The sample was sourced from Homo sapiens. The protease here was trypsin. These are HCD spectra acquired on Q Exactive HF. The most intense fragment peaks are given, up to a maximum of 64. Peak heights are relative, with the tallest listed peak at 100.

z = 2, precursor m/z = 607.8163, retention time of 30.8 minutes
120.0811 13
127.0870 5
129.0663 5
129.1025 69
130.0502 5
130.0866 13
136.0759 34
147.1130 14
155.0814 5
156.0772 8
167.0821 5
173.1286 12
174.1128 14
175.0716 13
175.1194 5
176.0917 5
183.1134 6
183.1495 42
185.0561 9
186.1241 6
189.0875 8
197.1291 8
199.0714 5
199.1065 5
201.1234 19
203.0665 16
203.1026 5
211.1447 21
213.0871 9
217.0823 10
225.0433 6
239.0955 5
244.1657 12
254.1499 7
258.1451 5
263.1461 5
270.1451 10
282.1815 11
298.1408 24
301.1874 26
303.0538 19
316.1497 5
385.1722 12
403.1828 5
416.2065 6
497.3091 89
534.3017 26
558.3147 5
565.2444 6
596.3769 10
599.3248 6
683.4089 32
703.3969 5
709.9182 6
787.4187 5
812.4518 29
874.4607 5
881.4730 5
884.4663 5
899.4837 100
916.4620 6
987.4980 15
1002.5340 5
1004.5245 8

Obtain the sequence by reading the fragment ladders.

The precursor ion at m/z 607.8163 carries charge 2+, so its neutral mass is 1213.618 Da.

y ions, from the C-terminus, starting at water plus a proton (19.018):
y1 147.1130: +128.0952 = K
y2 244.1657: +97.0527 = P
y3 301.1874: +57.0217 = G
y5 497.3091: +196.1217 = a gap that could be P + V
y6 596.3769: +99.0678 = V
y7 683.4089: +87.0320 = S
y8 812.4518: +129.0429 = E
y9 899.4837: +87.0319 = S
Mass difference, last y ion to MH+: 315.14 = a gap that could be E + W

b-ion series, N-terminus onward, starting at 1.007 (a proton):
b2 203.0665: +202.0592 = a gap that could be A + M, or C + V, or D + S
b3 316.1497: +113.0832 = L/I
b4 403.1828: +87.0331 = S

Combined: [202.0592 Da]LSESV[196.1217 Da]GPK. These steps give only the mass of each gap. Any L could be I.

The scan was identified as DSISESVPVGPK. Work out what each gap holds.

DS weighs 202.059, for the gap of 202.0592.
PV weighs 196.121, for the gap of 196.1217.
Whole peptide: calculated 1213.619 Da, measured 1213.618.

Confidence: 0.99
What each peak is:
internal-GP-CO: 127.0870
y1-H2O: 129.1025
y1-NH3: 130.0866
y1: 147.1130
internal-GP: 155.0814
internal-SI-CO: 173.1286
a2: 175.0716
internal-SI-H2O: 183.1134
b2-H2O: 185.0561
internal-SE-CO: 189.0875
internal-VP: 197.1291
internal-SE-H2O: 199.0714
internal-SI: 201.1234
b2: 203.0665
internal-SE: 217.0823
y2: 244.1657
internal-PVG: 254.1499
b3-H2O: 298.1408
y3: 301.1874
b3: 316.1497
b4-H2O: 385.1722
b4: 403.1828
y5: 497.3091
y6: 596.3769
y7: 683.4089
y8: 812.4518
y9-H2O: 881.4730
y9: 899.4837